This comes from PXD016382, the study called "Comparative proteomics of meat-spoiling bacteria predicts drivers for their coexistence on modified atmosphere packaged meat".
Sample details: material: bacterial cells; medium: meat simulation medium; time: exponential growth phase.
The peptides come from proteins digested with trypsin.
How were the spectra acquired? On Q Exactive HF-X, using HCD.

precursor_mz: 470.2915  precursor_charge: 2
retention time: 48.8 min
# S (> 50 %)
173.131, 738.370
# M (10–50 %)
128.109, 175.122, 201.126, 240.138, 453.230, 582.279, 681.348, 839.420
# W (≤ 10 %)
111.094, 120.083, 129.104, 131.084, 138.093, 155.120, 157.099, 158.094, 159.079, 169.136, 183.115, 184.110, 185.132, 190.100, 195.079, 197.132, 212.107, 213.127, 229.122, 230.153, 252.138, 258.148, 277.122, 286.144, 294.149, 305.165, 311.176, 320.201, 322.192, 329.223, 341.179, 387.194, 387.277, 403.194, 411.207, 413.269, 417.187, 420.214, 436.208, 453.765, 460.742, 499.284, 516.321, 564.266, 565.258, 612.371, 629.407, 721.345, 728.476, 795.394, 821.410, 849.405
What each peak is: y1-NH3+ (158.094) | y1+ (175.122) | a2+ (184.110) | b2-NH3+ (195.079) | b2+ (212.107) | b3-NH3+ (294.149) | b3+ (311.176) | y3+ (387.277) | y7++ (413.269) | y4+ (516.321) | y5+ (629.407) | y6+ (728.476)
Best hit: NPVLEVLR [90%]
Formula: C42H74N12O12
Monoisotopic mass: 938.5549 Da
Bond coverage: 6 of 7
Observed mass: 938.568 Da
Stretches of unproven order: V6-L7